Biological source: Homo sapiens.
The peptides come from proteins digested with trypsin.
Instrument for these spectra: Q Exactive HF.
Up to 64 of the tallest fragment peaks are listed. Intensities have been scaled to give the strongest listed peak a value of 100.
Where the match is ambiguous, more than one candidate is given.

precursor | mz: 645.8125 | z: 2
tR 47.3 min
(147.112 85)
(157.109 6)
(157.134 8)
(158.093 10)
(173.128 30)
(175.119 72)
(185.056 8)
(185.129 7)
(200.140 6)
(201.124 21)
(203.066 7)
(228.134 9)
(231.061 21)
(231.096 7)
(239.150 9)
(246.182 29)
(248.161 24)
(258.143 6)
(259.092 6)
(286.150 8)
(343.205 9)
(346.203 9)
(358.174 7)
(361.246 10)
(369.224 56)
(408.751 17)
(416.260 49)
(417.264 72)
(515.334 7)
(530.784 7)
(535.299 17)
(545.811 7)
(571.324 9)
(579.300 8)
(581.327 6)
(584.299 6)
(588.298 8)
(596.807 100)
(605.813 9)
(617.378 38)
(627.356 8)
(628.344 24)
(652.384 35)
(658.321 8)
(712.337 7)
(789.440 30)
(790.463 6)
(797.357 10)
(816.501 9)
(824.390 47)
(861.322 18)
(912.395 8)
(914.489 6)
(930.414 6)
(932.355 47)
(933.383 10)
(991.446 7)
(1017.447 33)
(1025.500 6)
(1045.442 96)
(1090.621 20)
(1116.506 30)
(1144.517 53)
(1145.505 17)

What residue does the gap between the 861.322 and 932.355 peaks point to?
Observed difference: 71.033. Matching residue: alanine (A). Residue mass: 71.037.

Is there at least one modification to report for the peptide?
Modifications to report: none.

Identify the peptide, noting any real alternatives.
DDEDTREALVK (98%)

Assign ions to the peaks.
- 147.11: y1
- 246.18: y2
- 816.50: y7
- 408.75: y7^2
- 530.78: y9^2
- 588.30: y10^2
- 231.06: b2
- 861.32: b7
- 932.36: b8
- 1045.44: b9
- 1144.52: b10
- 914.49: y8-NH3
- 579.30: y10-H2O^2
- 203.07: a2
- 1017.45: a9

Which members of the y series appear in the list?
y1, y2, y7, y9 and y10.